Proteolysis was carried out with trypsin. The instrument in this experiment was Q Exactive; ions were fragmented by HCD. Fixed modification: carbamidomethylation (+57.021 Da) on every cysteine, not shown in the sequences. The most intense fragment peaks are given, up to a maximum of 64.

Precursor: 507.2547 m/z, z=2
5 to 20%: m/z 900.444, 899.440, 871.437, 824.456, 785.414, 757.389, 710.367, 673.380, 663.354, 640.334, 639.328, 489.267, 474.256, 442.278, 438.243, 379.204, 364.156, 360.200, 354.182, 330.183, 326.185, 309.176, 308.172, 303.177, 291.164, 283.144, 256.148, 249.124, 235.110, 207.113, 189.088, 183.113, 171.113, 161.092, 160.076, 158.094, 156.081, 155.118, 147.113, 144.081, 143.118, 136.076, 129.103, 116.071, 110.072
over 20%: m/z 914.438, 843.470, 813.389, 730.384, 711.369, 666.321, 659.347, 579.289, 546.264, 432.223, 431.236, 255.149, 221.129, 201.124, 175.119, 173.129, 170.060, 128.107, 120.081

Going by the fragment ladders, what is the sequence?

A precursor at m/z 507.2547 with charge 2+ means a neutral mass of 1012.495 Da.

The y ladder begins at 19.018 (water plus a proton) and is read from the C-terminus:
y1 175.119: +156.101 = R
y(n) 303.177: +128.058 = a mass that would fit Q, or A + G
y(n) 432.223: +129.046 = E
y(n) 579.289: +147.066 = F
y(n) 666.321: +87.032 = S
y(n) 813.389: +147.068 = F
y(n) 914.438: +101.049 = T
The gap from the last y ion to the whole peptide (MH+) is 99.06, which corresponds to V

Combined: VTFSFE[128.058]R. These steps give only the mass of each gap.

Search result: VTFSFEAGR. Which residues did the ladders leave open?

The gap of 128.058 is AG, calculated 128.059.
Calculated mass 1012.498 Da; observed 1012.495 Da.

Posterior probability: 99%
Peak annotations:
* 175.119 = y1
* 303.177 = y3
* 432.223 = y4
* 579.289 = y5
* 666.321 = y6
* 813.389 = y7
* 914.438 = y8
* 201.124 = b2
* 158.094 = y1-NH3
* 183.113 = b2-H2O
* 330.183 = b3-H2O
* 173.129 = a2
* 207.113 = int FS-CO
* 221.129 = int TF-CO
* 235.110 = int FS
* 249.124 = int TF
* 120.081 = imm(F)